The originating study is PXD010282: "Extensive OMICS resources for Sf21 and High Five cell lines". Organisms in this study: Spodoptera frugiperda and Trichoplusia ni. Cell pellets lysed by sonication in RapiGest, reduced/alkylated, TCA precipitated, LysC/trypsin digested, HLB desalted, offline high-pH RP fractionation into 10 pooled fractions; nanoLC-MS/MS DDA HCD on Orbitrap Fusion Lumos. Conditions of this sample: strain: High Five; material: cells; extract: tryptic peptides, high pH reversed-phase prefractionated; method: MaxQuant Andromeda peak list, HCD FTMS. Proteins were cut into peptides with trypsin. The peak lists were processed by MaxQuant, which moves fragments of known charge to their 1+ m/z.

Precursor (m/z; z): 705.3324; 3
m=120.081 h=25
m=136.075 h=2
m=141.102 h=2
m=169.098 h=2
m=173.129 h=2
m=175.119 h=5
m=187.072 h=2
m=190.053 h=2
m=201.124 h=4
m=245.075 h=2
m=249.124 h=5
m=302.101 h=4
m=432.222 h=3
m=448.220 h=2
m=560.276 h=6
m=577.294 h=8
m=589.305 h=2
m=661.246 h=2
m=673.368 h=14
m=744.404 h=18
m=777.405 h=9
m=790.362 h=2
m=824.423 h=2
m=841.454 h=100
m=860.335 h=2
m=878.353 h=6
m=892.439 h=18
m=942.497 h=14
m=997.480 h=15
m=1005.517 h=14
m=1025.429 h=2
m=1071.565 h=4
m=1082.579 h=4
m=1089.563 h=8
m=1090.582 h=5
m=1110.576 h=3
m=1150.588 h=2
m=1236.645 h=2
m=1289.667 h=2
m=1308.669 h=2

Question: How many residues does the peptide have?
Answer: 18 residues in total.

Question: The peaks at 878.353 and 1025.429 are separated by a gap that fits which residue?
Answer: Taking the difference yields 147.076, in agreement with phenylalanine (F), residue mass 147.068.

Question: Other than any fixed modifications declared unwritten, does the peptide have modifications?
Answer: No, nothing to report.

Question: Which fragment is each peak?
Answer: {"immonium F": 120.08, "int(PA-CO)": 141.10, "int(PA)": 169.10, "y1": 175.12, "b2": 187.07, "int(DE)": 245.08, "int(TF)": 249.12, "b3": 302.10, "y3": 432.22, "int(TFQA)": 448.22, "y4": 560.28, "b6-H2O": 661.25, "y5": 673.37, "y6": 744.40, "y7-NH3": 824.42, "y7": 841.45, "b8-H2O": 860.34, "b8": 878.35, "y8": 942.50, "b9": 1025.43, "y9-H2O": 1071.57, "y9": 1089.56, "y10": 1236.65, "y11-H2O": 1289.67}

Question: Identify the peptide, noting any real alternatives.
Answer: ADDETFQAFFTPALQQER (0.99)

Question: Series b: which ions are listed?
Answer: b2, b3, b8 and b9.

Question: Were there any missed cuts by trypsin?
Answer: No missed cleavages.

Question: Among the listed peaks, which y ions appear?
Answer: y1, y3, y4, y5, y6, y7, y8, y9 and y10.